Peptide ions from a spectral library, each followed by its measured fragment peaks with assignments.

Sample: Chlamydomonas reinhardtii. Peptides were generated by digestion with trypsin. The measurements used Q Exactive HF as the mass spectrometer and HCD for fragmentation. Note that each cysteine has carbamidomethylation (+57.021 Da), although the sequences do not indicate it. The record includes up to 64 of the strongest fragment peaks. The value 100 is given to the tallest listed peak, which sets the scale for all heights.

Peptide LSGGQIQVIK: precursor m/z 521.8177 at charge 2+
	[110.07,7%]
	[120.08,12%]
	[127.09,13%]
	[129.10,28%] y1-H2O
	[130.09,9%] y1-NH3
	[133.06,7%]
	[136.08,7%]
	[143.12,17%]
	[147.10,10%]
	[147.11,32%] y1
	[149.04,19%]
	[155.08,10%]
	[155.12,8%]
	[157.10,9%]
	[157.13,11%]
	[167.06,50%]
	[168.06,23%]
	[169.05,16%]
	[171.11,8%]
	[173.13,47%] a2
	[175.12,13%]
	[183.11,8%] b2-H2O
	[185.09,7%]
	[185.13,8%]
	[200.14,32%]
	[201.12,25%] b2
	[213.16,7%]
	[215.14,13%]
	[223.06,8%]
	[228.13,22%]
	[239.09,10%]
	[241.09,7%]
	[243.11,12%]
	[244.09,7%]
	[255.12,38%]
	[260.20,12%] y2
	[299.06,58%]
	[300.06,87%]
	[301.06,100%]
	[303.06,13%]
	[310.18,10%]
	[330.14,10%]
	[341.22,22%]
	[345.98,15%]
	[346.98,23%]
	[359.27,8%] y3
	[361.03,11%]
	[362.03,13%]
	[390.20,7%]
	[400.99,7%]
	[408.23,10%]
	[417.04,13%]
	[418.03,22%]
	[418.99,48%]
	[487.32,10%] y4
	[489.06,8%]
	[583.32,10%]
	[600.41,10%] y5
	[617.33,9%]
	[718.40,12%]
	[746.41,10%]
	[842.51,27%] y8
	[929.55,27%] y9
	[930.53,16%]
Confidence: 0.99

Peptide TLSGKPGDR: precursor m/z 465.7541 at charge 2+
	[101.07,6%]
	[112.09,2%] R-NH3 immonium
	[116.07,2%]
	[129.10,33%]
	[142.12,1%]
	[143.12,4%]
	[147.11,2%]
	[149.04,1%]
	[152.43,1%]
	[167.06,4%]
	[168.06,2%]
	[169.05,2%]
	[171.11,2%]
	[173.13,1%]
	[175.12,20%] y1
	[186.12,8%] internal GK
	[187.14,100%] a2
	[215.14,18%] b2
	[223.06,2%]
	[225.06,3%]
	[227.04,2%]
	[240.13,1%]
	[251.80,1%]
	[255.15,3%] internal SGK-H2O
	[270.11,1%] internal PGD
	[272.17,1%]
	[273.13,1%]
	[273.16,6%] internal SGK
	[284.16,2%] b3-H2O
	[286.66,2%] y5^2
	[287.13,1%]
	[295.19,2%]
	[302.17,2%] b3
	[309.19,1%]
	[315.17,2%] y6^2
	[343.02,1%]
	[345.01,2%]
	[347.17,1%] y3
	[358.65,2%]
	[358.69,18%] y7^2
	[359.68,1%]
	[360.03,2%]
	[361.03,22%]
	[363.02,41%]
	[384.19,2%]
	[415.23,6%] y8^2
	[426.21,1%] y4-H2O
	[427.19,4%] y4-NH3
	[431.09,4%]
	[433.09,16%]
	[444.22,43%] y4
	[456.75,3%] prec-H2O^2
	[572.31,3%] y5
	[629.34,10%] y6
	[698.36,2%] y7-H2O
	[699.34,3%] y7-NH3
	[716.37,57%] y7
	[717.25,2%]
	[724.03,1%]
Confidence: 0.99

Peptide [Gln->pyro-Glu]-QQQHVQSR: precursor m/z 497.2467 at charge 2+
	[101.07,17%] Q immonium
	[110.07,57%] H immonium
	[112.09,11%] R-NH3 immonium
	[129.07,13%]
	[129.10,8%]
	[131.12,20%]
	[142.10,24%]
	[143.12,26%]
	[144.54,6%]
	[156.22,5%]
	[157.11,11%] y1-H2O
	[158.09,27%] y1-NH3
	[171.11,17%]
	[173.38,6%]
	[175.12,50%] y1
	[214.15,7%]
	[225.12,34%]
	[228.14,7%]
	[240.10,17%] b2
	[242.15,82%]
	[257.16,100%]
	[262.15,14%] y2
	[271.18,21%]
	[272.16,14%]
	[294.88,6%]
	[304.16,17%]
	[313.67,19%] y5^2
	[341.22,7%]
	[367.21,13%]
	[368.19,11%]
	[369.19,10%] y6-NH3^2
	[382.21,8%]
	[385.22,34%]
	[390.21,33%] y3
	[411.72,14%]
	[470.25,9%]
	[471.25,13%]
	[477.22,12%] a4
	[480.29,63%]
	[481.28,58%]
	[489.28,36%] y4
	[505.22,19%] b4
	[604.29,7%] b5
	[607.31,20%]
	[608.31,26%]
	[626.34,22%] y5
	[784.79,7%]
	[822.44,12%]
Confidence: 0.99

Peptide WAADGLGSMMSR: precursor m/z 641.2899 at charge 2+
	[104.05,15%] M immonium
	[110.07,15%]
	[120.08,18%]
	[129.10,14%]
	[130.07,31%]
	[130.09,11%]
	[132.08,8%]
	[136.08,14%]
	[147.10,9%]
	[147.11,17%]
	[158.10,18%]
	[159.09,56%] W immonium
	[165.10,19%]
	[169.10,8%]
	[170.06,12%]
	[175.12,8%] y1
	[187.07,9%]
	[187.09,24%]
	[187.14,12%]
	[197.13,9%]
	[199.18,8%]
	[201.12,29%]
	[213.10,13%]
	[215.10,8%]
	[215.14,23%]
	[221.13,16%]
	[229.12,25%]
	[230.13,34%] a2
	[235.09,41%]
	[241.10,12%]
	[245.13,7%]
	[249.12,22%]
	[258.12,27%] b2
	[263.09,100%]
	[266.15,10%]
	[279.12,7%]
	[300.16,16%]
	[302.10,9%]
	[328.17,21%]
	[330.13,17%]
	[344.20,14%]
	[346.18,10%]
	[352.20,9%]
	[361.22,8%]
	[362.15,14%]
	[365.13,6%]
	[376.17,26%]
	[380.16,8%]
	[401.17,9%]
	[427.16,7%]
	[433.24,7%]
	[459.21,23%]
	[460.31,6%]
	[477.22,12%]
	[493.25,7%]
	[621.37,6%]
	[668.29,36%] y6
	[752.37,9%]
	[767.47,17%]
	[781.37,7%] y7
	[838.38,33%] y8
	[953.42,16%] y9
	[1024.45,34%] y10
	[1095.49,16%] y11
Confidence: 0.99